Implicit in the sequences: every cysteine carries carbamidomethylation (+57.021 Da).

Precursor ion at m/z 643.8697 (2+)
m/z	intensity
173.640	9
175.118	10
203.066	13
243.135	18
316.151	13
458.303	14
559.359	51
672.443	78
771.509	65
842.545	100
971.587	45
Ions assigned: 175.118 y1 +R, 458.303 y4 +AVL, 559.359 y5 +T, 672.443 y6 +L, 771.509 y7 +V, 842.545 y8 +A, 971.587 y9 +E, 203.066 b2 +SD, 316.151 b3 +L, 243.135 int(LE)
Match: SDLEAVLTAVLR
Confidence in the match: very strong
Mods: none | Elemental formula: C56H99N15O19 | Calculated monoisotopic mass: 1285.7242 Da | Error: +0.5 ppm | Explained intensity: 98% | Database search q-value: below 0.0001

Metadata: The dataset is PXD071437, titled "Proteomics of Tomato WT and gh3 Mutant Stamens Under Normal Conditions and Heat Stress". The origin of the sample is Solanum lycopersicum. Experimental condition: strain: Micro-Tom; material: stamens from 10 mm floral buds. For digestion, trypsin was used. Spectra were acquired on Q Exactive.